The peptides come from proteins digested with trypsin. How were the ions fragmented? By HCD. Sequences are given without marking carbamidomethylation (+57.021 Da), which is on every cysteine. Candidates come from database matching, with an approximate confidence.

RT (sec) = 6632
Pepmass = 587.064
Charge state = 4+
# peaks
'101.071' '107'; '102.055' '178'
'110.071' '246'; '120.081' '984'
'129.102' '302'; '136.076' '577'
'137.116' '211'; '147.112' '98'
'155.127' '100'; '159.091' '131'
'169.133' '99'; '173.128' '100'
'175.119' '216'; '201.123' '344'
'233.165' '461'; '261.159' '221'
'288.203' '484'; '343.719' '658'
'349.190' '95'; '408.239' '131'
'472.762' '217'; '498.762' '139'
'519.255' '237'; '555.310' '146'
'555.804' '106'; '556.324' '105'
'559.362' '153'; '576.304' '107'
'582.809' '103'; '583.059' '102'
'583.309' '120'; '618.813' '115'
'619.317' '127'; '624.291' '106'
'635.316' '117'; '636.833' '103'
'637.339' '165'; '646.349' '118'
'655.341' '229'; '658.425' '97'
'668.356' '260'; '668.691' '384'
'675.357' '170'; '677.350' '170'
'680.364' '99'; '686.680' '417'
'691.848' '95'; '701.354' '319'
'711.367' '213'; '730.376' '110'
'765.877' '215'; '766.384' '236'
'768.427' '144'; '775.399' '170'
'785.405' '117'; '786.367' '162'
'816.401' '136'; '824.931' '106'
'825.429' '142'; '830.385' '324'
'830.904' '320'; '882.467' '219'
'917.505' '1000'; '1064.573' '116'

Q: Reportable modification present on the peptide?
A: No modifications to list.

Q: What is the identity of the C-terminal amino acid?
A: Arginine, i.e. R.

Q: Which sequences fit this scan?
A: GREPTRVAELYEEELRELR, secure

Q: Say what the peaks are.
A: 102.055: immonium E, 136.076: immonium Y, 175.119: y(1), 288.203: y(2), 343.719: y(5)++, 349.190: b(6)++, 408.239: y(6)++, 472.762: y(7)++, 498.762: b(9)++, 555.310: b(10)++, 556.324: y(4)-NH3, 582.809: prec-NH3++++, 583.059: prec-NH3++++ iso1, 583.309: prec-NH3++++ iso2, 618.813: y(9)++, 619.317: y(9)++ iso1, 636.833: b(11)++, 668.356: y(16)+++, 668.691: y(16)+++ iso1, 675.357: y(10)++, 686.680: b(17)+++, 701.354: b(12)++, 711.367: y(17)+++, 765.877: b(13)++, 766.384: y(12)-H2O++, 775.399: y(12)++, 824.931: y(13)++, 825.429: y(13)++ iso1